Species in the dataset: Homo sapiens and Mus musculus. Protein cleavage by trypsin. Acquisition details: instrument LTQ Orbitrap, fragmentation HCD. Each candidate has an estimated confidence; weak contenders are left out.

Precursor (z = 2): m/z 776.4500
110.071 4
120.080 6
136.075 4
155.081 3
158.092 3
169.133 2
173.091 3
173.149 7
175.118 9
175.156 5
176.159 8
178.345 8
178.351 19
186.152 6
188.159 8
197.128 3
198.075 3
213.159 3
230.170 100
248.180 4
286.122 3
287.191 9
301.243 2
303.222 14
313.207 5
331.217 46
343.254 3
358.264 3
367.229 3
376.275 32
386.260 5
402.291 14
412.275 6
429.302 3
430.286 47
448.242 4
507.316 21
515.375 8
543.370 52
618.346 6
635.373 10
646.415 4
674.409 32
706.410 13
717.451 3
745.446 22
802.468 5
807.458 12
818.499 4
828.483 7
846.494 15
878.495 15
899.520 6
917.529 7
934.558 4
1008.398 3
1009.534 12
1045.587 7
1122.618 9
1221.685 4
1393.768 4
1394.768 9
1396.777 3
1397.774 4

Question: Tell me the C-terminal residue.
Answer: It is lysine (K).

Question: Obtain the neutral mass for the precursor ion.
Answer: M = (m/z − 1.00728) × 2 = 1550.885 Da.

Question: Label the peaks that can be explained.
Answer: 376.275 = y1 +K(+229.16) | 507.316 = y2 +M | 635.373 = y3 +Q | 706.410 = y4 +A | 807.458 = y5 +T | 878.495 = y6 +A | 1009.534 = y7 +M | 1122.618 = y8 +L | 1221.685 = y9 +V | 331.217 = b1 +(+229.16)-T | 430.286 = b2 +V | 543.370 = b3 +L | 674.409 = b4 +M | 745.446 = b5 +A | 846.494 = b6 +T | 917.529 = b7 +A | 1045.587 = b8 +Q | 358.264 = y1-H2O | 618.346 = y3-NH3 | 412.275 = b2-H2O | 828.483 = b6-H2O | 899.520 = b7-H2O | 303.222 = a1 | 402.291 = a2 | 515.375 = a3 | 646.415 = a4 | 717.451 = a5 | 818.499 = a6 | 155.081 = internal-AT-H2O | 173.091 = internal-AT | 213.159 = internal-VL | 230.170 = tag ion

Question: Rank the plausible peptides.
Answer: (+229.16)-TVLMATAQMK(+229.16) 99%

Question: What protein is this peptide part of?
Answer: Dedicator of cytokinesis protein 9 (DOCK9, Q9BZ29, Homo sapiens), residues 1578 to 1587; it is shared, with other genes numbering 5.

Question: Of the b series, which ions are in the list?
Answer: b1, b2, b3, b4, b5, b6, b7 and b8.

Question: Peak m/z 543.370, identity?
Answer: m/z 543.370 corresponds to b3, i.e. the first 3 residues (TVL), charge 1+.